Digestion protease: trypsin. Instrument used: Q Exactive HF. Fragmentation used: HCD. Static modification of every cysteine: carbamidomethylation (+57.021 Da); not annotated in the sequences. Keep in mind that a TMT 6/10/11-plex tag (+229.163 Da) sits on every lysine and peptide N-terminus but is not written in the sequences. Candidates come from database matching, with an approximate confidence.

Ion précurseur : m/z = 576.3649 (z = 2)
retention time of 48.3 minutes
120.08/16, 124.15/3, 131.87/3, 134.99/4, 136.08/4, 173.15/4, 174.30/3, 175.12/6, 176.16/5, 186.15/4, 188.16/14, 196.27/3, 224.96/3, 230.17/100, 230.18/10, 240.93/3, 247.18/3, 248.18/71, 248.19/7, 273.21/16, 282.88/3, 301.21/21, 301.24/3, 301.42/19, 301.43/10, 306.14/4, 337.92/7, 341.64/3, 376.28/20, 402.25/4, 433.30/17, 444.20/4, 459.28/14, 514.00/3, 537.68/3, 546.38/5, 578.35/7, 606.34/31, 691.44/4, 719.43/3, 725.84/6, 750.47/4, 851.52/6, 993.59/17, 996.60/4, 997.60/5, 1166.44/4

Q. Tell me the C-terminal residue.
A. K, that is, lysine.

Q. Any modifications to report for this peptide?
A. None to report.

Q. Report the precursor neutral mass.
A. Computed: 1150.715 Da. Method: (m/z − 1.00728) × 2.

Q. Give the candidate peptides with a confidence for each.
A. ATGFLGK
ID confidence: very strong

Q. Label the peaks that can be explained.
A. 230.17 [cleaved tag]; 606.34 [b4]; 301.21 [b1]; 376.28 [y1]; 433.30 [y2]; 120.08 [Imm-F]; 273.21 [a1]; 459.28 [b3]; 578.35 [a4]; 851.52 [y6]; 546.38 [y3]; 750.47 [y5]; 306.14 [int(TGF)]; 691.44 [a5]; 402.25 [b2]; 719.43 [b5]

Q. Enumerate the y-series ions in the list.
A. y1, y2, y3, y5 and y6.

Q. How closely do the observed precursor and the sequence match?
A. The expected m/z is 576.3631, making the error +3.2 ppm.

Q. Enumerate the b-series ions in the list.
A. b1, b2, b3, b4 and b5.